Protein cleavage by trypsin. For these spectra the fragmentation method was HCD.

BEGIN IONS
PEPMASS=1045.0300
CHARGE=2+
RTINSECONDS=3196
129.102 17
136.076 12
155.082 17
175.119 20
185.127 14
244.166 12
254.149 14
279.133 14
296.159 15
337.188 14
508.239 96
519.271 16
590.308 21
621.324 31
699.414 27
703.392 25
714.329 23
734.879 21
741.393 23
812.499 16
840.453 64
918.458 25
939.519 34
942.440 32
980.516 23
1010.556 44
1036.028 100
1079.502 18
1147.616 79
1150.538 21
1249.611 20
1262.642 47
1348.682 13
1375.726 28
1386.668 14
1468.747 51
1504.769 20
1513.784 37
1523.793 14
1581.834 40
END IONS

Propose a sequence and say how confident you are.
1) PGVTTEEIDHAVHLAC[+57.0215]IAR, 0.99

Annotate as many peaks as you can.
155.082 (b2) | 175.119 (y1) | 185.127 (int. LA) | 254.149 (b3) | 337.188 (b4-H2O) | 519.271 (y4) | 590.308 (y5) | 703.392 (y6) | 714.329 (b7) | 840.453 (y7) | 918.458 (y16²⁺) | 939.519 (y8) | 942.440 (b9) | 1010.556 (y9) | 1036.028 (precursor-H2O²⁺) | 1079.502 (b10) | 1147.616 (y10) | 1150.538 (b11) | 1249.611 (b12) | 1262.642 (y11) | 1375.726 (y12) | 1386.668 (b13) | 1504.769 (y13)

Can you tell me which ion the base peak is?
Assignment for m/z 1036.028: precursor-H2O²⁺, i.e. the whole peptide after loss of water.

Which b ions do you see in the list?
b2, b3, b7, b9, b10, b11, b12 and b13.